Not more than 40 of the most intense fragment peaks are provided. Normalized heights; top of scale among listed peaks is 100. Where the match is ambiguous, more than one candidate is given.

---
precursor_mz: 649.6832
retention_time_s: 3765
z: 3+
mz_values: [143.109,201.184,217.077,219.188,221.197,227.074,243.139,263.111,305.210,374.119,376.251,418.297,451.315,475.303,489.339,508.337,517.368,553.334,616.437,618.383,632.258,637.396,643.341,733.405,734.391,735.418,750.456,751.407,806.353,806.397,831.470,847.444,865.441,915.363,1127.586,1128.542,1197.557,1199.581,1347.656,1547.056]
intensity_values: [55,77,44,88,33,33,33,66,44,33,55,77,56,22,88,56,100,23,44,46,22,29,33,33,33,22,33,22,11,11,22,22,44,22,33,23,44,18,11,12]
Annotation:
305.210 tag ion
376.251 b1
451.315 y1
489.339 b2
508.337 y2
618.383 b3
733.405 b4
750.456 y4
1197.557 b8
Putative peptide: [+304.2054]-ALEDMFDALEGK[+304.2054] - confident, 99%
Molecular formula: C72[13C]14H139N19[15N]2O27S
Calculated mass: 1946.0280 Da
Mass error: -0.1 ppm
Backbone bonds with an ion: 7 of 11
Protein match: Carnitine O-palmitoyltransferase 2, mitochondrial (CPT2, P23786)
Location: 643-654
Neutral mass: 1946.028 Da

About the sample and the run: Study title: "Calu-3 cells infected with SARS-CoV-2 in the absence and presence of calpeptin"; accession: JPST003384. The sample was sourced from Homo sapiens. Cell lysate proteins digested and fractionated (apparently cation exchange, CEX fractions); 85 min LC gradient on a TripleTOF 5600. Sample conditions: strain: Calu-3; material: cells. Cleavage enzyme: trypsin. Spectra were acquired on TripleTOF 5600.